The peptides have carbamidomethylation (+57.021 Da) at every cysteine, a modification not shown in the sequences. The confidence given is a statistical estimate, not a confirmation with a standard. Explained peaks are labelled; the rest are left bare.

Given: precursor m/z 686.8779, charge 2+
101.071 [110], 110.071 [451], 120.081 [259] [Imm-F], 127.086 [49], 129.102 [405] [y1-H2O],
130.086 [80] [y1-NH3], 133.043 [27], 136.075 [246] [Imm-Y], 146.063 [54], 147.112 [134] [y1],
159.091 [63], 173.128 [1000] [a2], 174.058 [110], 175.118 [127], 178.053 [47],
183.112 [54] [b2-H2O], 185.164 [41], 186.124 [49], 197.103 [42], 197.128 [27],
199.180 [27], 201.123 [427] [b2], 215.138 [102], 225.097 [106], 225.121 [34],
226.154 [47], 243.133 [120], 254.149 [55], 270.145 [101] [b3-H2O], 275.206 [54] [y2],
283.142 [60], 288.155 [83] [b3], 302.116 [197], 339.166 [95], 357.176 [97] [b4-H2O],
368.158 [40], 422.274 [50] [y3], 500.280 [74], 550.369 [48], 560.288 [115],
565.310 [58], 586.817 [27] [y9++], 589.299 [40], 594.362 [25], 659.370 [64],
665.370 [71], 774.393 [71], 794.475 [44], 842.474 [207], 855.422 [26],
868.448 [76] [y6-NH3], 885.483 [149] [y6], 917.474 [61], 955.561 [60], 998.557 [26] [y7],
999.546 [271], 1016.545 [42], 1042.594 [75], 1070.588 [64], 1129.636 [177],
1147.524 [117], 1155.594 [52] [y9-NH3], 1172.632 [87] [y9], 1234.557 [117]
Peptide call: SLSSIYEK(+43.01)FKK [30%]
Observed mass: 1371.741 Da

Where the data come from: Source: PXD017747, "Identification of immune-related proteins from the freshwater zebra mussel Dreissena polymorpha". The sample was obtained from Dreissena polymorpha. Protease: trypsin. Data acquired on Q Exactive HF.